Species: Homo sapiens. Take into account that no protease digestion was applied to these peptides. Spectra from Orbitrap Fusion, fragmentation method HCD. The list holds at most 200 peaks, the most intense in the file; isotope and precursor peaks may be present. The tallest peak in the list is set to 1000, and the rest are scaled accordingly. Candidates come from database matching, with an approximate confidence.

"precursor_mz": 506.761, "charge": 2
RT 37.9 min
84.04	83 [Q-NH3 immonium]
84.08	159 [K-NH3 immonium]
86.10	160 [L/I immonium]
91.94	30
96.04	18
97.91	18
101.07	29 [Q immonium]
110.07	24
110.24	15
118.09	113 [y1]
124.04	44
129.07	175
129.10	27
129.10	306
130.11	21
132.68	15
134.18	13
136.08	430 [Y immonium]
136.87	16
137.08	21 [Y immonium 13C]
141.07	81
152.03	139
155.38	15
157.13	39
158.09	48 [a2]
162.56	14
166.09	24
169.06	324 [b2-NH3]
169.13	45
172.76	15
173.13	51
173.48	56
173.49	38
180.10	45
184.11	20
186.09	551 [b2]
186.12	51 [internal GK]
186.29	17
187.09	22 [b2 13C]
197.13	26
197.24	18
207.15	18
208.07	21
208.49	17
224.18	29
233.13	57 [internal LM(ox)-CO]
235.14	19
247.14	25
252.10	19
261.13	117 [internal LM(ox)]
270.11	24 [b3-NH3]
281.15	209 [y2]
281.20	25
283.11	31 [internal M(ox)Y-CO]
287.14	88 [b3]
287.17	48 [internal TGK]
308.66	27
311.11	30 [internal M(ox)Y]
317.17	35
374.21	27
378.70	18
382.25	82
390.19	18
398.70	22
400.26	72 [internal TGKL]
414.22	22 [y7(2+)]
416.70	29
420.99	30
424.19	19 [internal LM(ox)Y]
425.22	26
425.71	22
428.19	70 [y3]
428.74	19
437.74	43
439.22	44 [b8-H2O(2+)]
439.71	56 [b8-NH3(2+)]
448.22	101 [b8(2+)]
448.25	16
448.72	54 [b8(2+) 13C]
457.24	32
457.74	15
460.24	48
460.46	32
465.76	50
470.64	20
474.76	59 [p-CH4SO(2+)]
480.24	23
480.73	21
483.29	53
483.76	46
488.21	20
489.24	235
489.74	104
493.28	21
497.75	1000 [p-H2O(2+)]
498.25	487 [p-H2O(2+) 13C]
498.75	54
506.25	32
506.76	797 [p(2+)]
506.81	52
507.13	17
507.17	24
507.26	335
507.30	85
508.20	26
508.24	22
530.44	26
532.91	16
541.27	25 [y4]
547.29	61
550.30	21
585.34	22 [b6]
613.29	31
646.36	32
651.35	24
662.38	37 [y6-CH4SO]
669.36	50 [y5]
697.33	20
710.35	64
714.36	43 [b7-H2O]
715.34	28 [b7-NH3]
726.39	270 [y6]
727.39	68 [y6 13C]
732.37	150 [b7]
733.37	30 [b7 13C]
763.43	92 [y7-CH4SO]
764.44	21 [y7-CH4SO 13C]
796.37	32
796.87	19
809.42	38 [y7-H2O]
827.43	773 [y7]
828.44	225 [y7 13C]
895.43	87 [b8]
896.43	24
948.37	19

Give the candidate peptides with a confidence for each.
GQTGKLM(ox)YV (99%)

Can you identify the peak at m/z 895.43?
That's b8 at m/z 895.43, in other words the first 8 residues (GQTGKLMY), charge 1+.